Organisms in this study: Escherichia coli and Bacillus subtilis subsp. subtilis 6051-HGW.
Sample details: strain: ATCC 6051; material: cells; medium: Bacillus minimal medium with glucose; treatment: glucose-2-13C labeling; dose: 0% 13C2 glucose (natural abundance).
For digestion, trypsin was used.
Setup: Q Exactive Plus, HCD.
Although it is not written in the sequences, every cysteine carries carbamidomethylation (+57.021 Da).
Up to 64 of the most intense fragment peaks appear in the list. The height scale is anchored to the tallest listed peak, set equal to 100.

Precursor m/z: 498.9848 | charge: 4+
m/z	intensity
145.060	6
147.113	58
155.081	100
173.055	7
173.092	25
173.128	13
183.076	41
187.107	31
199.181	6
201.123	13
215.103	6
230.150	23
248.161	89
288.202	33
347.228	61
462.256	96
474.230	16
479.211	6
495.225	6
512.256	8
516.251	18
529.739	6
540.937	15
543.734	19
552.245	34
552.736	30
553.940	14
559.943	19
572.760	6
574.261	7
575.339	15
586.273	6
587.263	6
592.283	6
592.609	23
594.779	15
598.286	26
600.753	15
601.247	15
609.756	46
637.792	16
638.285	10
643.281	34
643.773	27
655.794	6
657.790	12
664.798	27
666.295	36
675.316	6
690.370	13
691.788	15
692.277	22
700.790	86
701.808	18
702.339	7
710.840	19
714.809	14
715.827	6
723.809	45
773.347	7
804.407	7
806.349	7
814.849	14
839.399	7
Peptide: no reliable match